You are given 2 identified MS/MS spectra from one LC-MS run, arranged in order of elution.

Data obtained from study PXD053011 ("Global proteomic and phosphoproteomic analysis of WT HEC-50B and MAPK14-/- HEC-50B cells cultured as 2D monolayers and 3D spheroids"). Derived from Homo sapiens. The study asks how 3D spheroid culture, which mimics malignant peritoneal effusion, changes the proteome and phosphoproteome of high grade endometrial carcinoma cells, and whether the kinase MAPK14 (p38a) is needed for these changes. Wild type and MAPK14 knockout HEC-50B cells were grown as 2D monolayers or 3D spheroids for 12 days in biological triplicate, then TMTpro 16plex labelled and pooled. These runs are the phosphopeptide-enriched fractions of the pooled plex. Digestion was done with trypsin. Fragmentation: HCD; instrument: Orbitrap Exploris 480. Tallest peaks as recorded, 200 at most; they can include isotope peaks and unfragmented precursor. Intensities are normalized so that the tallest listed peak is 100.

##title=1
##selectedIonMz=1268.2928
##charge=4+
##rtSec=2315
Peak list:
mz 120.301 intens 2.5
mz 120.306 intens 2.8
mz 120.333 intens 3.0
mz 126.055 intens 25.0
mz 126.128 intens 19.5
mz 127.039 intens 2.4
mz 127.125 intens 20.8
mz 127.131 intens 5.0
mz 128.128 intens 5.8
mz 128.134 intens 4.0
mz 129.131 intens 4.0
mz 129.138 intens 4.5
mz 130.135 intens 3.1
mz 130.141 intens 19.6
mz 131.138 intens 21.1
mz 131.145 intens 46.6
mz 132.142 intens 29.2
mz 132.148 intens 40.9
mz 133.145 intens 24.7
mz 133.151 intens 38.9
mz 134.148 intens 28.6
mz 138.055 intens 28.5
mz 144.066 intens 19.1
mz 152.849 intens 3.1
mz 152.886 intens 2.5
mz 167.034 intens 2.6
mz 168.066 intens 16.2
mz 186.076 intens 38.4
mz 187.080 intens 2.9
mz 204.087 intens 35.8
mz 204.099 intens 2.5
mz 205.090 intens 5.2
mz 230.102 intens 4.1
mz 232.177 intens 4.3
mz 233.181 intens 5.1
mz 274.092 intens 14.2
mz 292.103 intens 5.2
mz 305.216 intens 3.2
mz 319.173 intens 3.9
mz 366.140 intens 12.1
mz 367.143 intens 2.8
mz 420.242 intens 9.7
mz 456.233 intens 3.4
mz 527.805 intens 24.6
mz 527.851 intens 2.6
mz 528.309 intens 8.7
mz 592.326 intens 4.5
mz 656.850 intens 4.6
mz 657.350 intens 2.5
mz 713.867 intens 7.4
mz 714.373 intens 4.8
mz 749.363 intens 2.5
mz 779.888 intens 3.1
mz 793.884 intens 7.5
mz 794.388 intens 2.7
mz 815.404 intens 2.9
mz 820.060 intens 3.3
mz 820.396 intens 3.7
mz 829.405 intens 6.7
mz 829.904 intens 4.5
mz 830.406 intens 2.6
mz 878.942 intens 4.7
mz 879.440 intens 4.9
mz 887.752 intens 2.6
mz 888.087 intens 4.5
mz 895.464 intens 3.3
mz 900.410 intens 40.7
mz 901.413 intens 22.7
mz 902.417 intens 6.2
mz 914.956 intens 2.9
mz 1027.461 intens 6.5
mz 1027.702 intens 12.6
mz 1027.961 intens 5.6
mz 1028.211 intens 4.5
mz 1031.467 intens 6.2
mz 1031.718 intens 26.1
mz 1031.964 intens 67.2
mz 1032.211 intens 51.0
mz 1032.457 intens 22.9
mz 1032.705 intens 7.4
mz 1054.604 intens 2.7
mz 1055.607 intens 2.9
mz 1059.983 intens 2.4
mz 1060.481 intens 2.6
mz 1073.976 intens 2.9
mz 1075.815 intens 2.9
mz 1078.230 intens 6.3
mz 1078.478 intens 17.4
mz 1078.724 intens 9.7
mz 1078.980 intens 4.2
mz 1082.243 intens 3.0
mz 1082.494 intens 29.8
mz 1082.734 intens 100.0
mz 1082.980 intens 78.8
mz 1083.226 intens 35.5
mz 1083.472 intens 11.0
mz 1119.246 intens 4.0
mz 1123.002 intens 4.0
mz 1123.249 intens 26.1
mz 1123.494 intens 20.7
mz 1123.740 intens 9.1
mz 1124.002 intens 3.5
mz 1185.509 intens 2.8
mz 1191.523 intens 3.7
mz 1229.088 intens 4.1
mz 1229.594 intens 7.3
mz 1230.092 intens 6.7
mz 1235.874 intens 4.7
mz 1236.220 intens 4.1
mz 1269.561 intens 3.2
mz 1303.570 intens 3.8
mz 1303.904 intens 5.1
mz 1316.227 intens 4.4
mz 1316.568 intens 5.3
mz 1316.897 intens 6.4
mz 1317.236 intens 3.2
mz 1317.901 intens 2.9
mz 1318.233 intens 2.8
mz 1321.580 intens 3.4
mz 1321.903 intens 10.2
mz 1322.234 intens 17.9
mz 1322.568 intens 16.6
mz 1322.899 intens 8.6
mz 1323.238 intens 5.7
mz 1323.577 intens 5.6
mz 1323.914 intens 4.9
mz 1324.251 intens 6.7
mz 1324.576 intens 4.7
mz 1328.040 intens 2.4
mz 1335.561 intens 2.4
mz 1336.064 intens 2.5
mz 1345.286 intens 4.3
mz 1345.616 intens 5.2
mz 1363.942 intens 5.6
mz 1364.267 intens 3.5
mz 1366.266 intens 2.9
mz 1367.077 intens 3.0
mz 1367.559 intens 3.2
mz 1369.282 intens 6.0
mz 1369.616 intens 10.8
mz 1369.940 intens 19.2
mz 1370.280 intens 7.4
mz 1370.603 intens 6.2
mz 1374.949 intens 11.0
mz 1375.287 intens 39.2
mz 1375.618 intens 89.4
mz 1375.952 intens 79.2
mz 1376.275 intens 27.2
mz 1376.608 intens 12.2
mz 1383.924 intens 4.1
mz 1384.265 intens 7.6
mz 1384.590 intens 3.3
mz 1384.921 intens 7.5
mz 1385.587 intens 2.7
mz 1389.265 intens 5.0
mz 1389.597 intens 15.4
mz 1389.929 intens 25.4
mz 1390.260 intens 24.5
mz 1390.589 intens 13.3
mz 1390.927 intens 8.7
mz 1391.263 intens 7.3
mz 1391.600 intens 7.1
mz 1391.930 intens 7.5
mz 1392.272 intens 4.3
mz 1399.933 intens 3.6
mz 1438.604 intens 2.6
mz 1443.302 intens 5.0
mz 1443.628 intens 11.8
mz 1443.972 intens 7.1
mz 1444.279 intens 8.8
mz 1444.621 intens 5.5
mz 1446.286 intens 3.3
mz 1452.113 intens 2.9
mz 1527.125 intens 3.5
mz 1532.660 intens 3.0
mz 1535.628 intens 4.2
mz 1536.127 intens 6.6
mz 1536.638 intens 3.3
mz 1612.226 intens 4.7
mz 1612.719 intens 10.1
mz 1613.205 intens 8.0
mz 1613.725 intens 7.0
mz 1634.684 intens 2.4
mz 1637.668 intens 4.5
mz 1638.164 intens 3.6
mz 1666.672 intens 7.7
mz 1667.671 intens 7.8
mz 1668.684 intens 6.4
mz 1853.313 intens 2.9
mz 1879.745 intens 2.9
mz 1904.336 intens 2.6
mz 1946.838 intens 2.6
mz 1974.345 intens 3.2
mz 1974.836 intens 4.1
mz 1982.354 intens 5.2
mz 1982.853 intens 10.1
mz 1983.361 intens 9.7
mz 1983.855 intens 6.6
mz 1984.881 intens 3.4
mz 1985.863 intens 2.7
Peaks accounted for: 319.173 (y3 +GSR), 456.233 (y4 +H), 900.410 (y8), 1666.672 (y14), 420.242 (b1 +(+304.21)-D), 1054.604 (b4 +K(+304.21)SD), 527.805 (b4++), 592.326 (b5++ +E), 656.850 (b6++ +E), 713.867 (b7++ +N), 793.884 (b8++ +C(+57.02)), 829.405 (b9++ +A), 878.942 (b10++ +V), 1229.088 (b16++), 1612.226 (b22++), 1185.509 (b25+++ +GNC(+57.02)), 138.055 (HexNAc fragment oxonium), 144.066 (HexNAc fragment oxonium), 168.066 (HexNAc-2H2O oxonium), 186.076 (HexNAc-H2O oxonium), 204.087 (HexNAc oxonium), 274.092 (NeuAc-H2O oxonium), 292.103 (NeuAc oxonium), 366.140 (HexHexNAc oxonium), 1031.467 (Y0++++), 1082.243 (Y1++++), 1374.949 (Y0+++), 305.216 (intact tag), 126.128 (reporter ion), 127.125 (reporter ion), 127.131 (reporter ion), 128.128 (reporter ion), 128.134 (reporter ion), 129.131 (reporter ion), 129.138 (reporter ion), 130.135 (reporter ion), 130.141 (reporter ion), 131.138 (reporter ion), 131.145 (reporter ion), 132.142 (reporter ion), 132.148 (reporter ion), 133.145 (reporter ion), 133.151 (reporter ion), 134.148 (reporter ion), 187.080 (HexNAc-H2O oxonium M+1), 205.090 (HexNAc oxonium M+1), 367.143 (HexHexNAc oxonium M+1), 528.309 (b4++ M+1), 657.350 (b6++ M+1), 714.373 (b7++ M+1), 794.388 (b8++ M+1), 829.904 (b9++ M+1), 830.406 (b9++ M+2), 879.440 (b10++ M+1), 901.413 (y8 M+1), 902.417 (y8 M+2), 1031.718 (Y0++++ M+1), 1031.964 (Y0++++ M+2), 1032.211 (Y0++++ M+3), 1055.607 (b4 M+1), 1229.594 (b16++ M+1), 1230.092 (b16++ M+2), 1375.287 (Y0+++ M+1), 1375.618 (Y0+++ M+2), 1375.952 (Y0+++ M+3), 1612.719 (b22++ M+1), 1667.671 (y14 M+1), 1668.684 (y14 M+2)
Top hit: (+304.21)-DK(+304.21)SDEENC(+57.02)AVATC(+57.02)RPDEFQC(+57.02)SDGNC(+57.02)IHGSR, carrying O-linked sugar of composition HexNAc1Hex1NeuAc2 (+947.323 Da) at an undetermined site [very likely, 90%]
Precursor neutral mass: 5069.142 Da

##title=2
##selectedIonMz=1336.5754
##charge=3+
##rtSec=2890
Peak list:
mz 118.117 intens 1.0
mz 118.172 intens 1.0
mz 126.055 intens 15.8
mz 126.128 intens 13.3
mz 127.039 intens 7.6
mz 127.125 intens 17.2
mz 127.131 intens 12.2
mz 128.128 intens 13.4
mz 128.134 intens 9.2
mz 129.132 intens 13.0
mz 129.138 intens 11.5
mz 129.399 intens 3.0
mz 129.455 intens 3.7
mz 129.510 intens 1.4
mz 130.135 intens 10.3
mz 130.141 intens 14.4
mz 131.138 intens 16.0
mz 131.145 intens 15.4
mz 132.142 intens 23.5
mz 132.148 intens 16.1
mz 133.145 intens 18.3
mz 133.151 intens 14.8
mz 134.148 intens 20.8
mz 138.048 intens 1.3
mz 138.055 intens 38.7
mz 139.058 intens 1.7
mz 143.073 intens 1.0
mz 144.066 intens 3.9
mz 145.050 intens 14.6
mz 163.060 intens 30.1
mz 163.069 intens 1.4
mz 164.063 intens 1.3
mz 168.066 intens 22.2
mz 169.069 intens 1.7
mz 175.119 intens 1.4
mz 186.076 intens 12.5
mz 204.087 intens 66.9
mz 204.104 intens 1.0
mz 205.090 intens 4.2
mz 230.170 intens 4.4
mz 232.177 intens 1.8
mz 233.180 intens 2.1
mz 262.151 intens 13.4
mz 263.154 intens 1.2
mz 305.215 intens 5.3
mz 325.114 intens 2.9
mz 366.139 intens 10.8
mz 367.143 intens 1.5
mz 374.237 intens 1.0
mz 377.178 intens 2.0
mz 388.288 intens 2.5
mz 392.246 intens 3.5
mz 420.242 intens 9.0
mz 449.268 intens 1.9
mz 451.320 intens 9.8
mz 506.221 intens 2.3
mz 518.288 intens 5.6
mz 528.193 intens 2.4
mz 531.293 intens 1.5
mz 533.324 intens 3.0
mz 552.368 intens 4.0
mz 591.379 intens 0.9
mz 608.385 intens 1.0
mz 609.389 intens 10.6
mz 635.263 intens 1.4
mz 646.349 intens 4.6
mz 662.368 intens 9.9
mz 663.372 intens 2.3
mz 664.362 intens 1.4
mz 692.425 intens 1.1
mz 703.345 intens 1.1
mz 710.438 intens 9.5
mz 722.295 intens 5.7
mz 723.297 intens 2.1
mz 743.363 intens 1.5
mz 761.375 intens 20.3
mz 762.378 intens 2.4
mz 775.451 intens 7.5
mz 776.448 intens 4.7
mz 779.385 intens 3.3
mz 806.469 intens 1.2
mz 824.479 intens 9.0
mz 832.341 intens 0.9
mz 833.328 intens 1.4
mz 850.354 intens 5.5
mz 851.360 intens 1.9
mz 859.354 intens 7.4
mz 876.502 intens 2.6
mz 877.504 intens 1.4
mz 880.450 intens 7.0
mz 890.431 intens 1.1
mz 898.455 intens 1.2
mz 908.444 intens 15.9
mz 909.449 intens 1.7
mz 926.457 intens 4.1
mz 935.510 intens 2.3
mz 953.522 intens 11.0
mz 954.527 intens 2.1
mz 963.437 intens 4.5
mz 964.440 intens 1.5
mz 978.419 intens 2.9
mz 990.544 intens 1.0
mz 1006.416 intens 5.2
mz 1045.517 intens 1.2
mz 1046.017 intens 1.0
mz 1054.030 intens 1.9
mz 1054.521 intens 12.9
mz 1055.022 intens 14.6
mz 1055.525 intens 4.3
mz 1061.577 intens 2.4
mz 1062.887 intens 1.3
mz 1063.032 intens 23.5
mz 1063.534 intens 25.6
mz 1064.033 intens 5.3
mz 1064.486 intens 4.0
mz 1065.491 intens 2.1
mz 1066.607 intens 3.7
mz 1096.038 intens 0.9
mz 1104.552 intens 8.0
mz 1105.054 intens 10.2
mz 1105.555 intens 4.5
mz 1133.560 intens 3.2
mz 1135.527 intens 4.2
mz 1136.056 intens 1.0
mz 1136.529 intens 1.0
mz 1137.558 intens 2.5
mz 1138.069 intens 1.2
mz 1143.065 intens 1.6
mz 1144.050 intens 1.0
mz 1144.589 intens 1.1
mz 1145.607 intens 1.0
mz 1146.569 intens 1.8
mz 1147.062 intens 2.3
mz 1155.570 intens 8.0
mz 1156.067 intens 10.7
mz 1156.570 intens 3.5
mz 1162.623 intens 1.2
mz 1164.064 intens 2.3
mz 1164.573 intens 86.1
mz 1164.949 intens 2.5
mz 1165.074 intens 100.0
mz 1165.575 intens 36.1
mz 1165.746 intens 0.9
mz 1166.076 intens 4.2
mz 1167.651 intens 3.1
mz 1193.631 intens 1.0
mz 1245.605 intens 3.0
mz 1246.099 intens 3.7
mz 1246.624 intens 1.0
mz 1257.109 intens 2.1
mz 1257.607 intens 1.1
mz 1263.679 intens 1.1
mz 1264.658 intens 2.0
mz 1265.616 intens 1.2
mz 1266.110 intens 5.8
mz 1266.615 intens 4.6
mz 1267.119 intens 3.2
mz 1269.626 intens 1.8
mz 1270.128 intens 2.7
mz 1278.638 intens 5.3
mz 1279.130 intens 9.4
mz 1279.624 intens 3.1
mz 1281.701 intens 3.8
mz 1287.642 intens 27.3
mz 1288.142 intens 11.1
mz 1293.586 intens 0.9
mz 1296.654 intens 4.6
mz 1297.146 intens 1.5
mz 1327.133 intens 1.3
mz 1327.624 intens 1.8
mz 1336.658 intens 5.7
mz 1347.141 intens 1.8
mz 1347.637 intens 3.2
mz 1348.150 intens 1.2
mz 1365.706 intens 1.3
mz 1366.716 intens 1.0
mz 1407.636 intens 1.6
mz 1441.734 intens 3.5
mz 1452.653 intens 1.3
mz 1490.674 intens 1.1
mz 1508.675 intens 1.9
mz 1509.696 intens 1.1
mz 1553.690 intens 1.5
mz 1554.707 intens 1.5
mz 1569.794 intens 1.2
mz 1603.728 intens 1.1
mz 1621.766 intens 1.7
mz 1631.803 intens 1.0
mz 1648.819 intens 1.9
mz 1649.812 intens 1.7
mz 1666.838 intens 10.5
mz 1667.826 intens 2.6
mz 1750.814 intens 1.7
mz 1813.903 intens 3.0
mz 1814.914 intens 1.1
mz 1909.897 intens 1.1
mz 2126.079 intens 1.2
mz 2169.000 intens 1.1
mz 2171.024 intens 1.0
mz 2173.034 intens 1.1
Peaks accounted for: 175.119 (y1 +R), 262.151 (y2 +S), 377.178 (y3 +D), 506.221 (y4 +E), 635.263 (y5 +E), 722.295 (y6 +S), 850.354 (y7 +Q), 963.437 (y8 +L), 1064.486 (y9 +T), 1135.527 (y10 +A), 420.242 (b1 +(+304.21)-D), 533.324 (b2 +L), 662.368 (b3 +E), 775.451 (b4 +I), 876.502 (b5 +T), 1061.577 (b7 +NA), 1162.623 (b8 +T), 833.328 (y7-NH3), 392.246 (a1), 138.055 (HexNAc fragment oxonium), 144.066 (HexNAc fragment oxonium), 168.066 (HexNAc-2H2O oxonium), 186.076 (HexNAc-H2O oxonium), 204.087 (HexNAc oxonium), 366.139 (HexHexNAc oxonium), 528.193 (Hex2HexNAc oxonium), 1063.032 (Y0++), 1164.573 (Y1++), 1266.110 (Y2++), 1347.141 (Y3++), 305.215 (intact tag), 126.128 (reporter ion), 127.125 (reporter ion), 127.131 (reporter ion), 128.128 (reporter ion), 128.134 (reporter ion), 129.132 (reporter ion), 129.138 (reporter ion), 130.135 (reporter ion), 130.141 (reporter ion), 131.138 (reporter ion), 131.145 (reporter ion), 132.142 (reporter ion), 132.148 (reporter ion), 133.145 (reporter ion), 133.151 (reporter ion), 134.148 (reporter ion), 139.058 (HexNAc fragment oxonium M+1), 169.069 (HexNAc-2H2O oxonium M+1), 205.090 (HexNAc oxonium M+1), 263.154 (y2 M+1), 367.143 (HexHexNAc oxonium M+1), 663.372 (b3 M+1), 723.297 (y6 M+1), 776.448 (b4 M+1), 851.360 (y7 M+1), 877.504 (b5 M+1), 964.440 (y8 M+1), 1063.534 (Y0++ M+1), 1064.033 (Y0++ M+2), 1065.491 (y9 M+1), 1136.529 (y10 M+1), 1165.074 (Y1++ M+1), 1165.575 (Y1++ M+2), 1166.076 (Y1++ M+3), 1266.615 (Y2++ M+1), 1267.119 (Y2++ M+2), 1347.637 (Y3++ M+1), 1348.150 (Y3++ M+2)
Top hit: (+304.21)-DLEITNATLQSEEDSR carrying about 1882 Da of N-glycan of unsettled composition, taking the precursor as the M+1 isotope peak [very likely, 90%]
Precursor neutral mass: 4006.704 Da